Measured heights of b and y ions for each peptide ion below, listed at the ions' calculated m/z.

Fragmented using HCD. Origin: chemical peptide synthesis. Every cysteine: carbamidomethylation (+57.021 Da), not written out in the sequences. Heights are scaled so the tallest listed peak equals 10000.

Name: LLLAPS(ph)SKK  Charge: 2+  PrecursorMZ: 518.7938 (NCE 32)
147.1128   2000 y1
227.1754   10000 b2
275.2078   200 y2
313.6491   500 y5 2+
340.2595   2200 b3
349.1677   200 y6 2+
362.2398   800 y3
405.7097   300 y7 2+
411.2966   300 b4
462.2517   300 y8 2+
529.2382   300 y4
626.2909   2000 y5
697.3280   2600 y6
810.4121   4500 y7
923.4962   600 y8

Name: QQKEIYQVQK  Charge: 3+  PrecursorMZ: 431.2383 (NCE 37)
147.1128   10000 y1
257.1244   1765 b2
275.1714   8823 y2
374.2398   10000 y3
502.2984   5293 y4
514.2620   2354 b4
582.3246   4119 y9 2+
665.3617   5884 y5
778.4457   588 y6

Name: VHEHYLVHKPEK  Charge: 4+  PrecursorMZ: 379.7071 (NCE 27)
147.1128   2500 y1
187.1077   1300 y3 2+
237.1346   3999 b2
251.1552   900 y4 2+
252.1217   1400 b4 2+
276.1554   1400 y2
319.6847   2500 y5 2+
333.6534   700 b5 2+
338.5308   500 y8 3+
339.1751   100 b8 3+
366.1772   1300 b3
369.2189   2100 y6 2+
373.2082   10000 y3
381.8734   2100 b9 3+
384.2171   400 y9 3+
390.1954   1100 b6 2+
425.7609   1500 y7 2+
427.2313   500 y10 3+
439.7296   300 b7 2+
457.2386   400 b11 3+
472.9176   6499 y11 3+
501.3031   2300 y4
503.2361   2100 b4
507.2926   1500 y8 2+
572.3065   300 b9 2+
575.8220   800 y9 2+
638.3621   2300 y5
640.3433   500 y10 2+
666.2994   1000 b5
737.4304   1300 y6
779.3835   2600 b6
850.5145   400 y7
878.4519   1100 b7
1013.5778   100 y8

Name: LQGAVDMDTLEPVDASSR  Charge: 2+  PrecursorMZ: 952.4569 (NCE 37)
175.1190   2500 y1
242.1499   6299 b2
262.1510   600 y2
299.1714   3701 b3
349.1830   900 y3
370.2085   1300 b4
420.2201   7998 y4
535.2471   1000 y5
731.3682   10000 y7
860.4108   3799 y8
973.4949   1700 y9
1074.5426   4600 y10
1189.5696   3501 y11
1320.6100   2700 y12
1435.6370   3401 y13
1534.7053   900 y14
1662.7639   1400 y16

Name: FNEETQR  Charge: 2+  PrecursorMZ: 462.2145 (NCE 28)
175.1190   1300 y1
262.1186   3799 b2
303.1775   1100 y2
388.6803   600 y6 2+
391.1612   700 b3
404.2252   4500 y3
520.2038   200 b4
533.2678   3701 y4
662.3104   10000 y5
776.3533   5000 y6

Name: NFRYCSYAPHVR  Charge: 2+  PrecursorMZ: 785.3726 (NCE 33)
175.1190   10000 y1
262.1186   900 b2
418.2197   2100 b3
508.2990   4399 y4
531.7267   800 b8 2+
579.3362   2500 y5
648.7826   3701 b10 2+
654.8170   1100 y10 2+
698.3168   2100 b11 2+
728.3511   1200 y11 2+
742.3995   1400 y6
828.3458   1000 b6
829.4315   3101 y7
989.4622   3701 y8
991.4091   1300 b7
1062.4462   6602 b8
1152.5255   5400 y9
1159.4989   900 b9
1395.6262   2500 b11

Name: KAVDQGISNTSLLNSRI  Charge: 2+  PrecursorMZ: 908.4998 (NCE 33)
200.1394   1700 b2
299.2078   3501 b3
375.2350   1899 y3
414.2347   3301 b4
489.2780   2500 y4
542.2933   1200 b5
599.3148   1000 b6
602.3621   2200 y5
712.3988   2700 b7
715.4461   1100 y6
802.4781   2000 y7
903.5258   1899 y8
1017.5687   2700 y9
1104.6007   10000 y10
1217.6848   2000 y11
1274.7063   5498 y12
1402.7649   3799 y13
1517.7919   1801 y14

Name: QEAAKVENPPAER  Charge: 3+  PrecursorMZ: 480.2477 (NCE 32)
175.1190   1801 y1
236.6293   700 y4 2+
258.1085   400 b2
285.1557   5498 y5 2+
375.1987   1100 y3
472.2514   10000 y4
520.2802   600 y9 2+
555.7988   800 y10 2+
569.3042   9302 y5
591.3173   2100 y11 2+
655.8386   500 y12 2+
683.3471   1899 y6
756.3887   300 b7
812.3897   1899 y7
911.4581   900 y8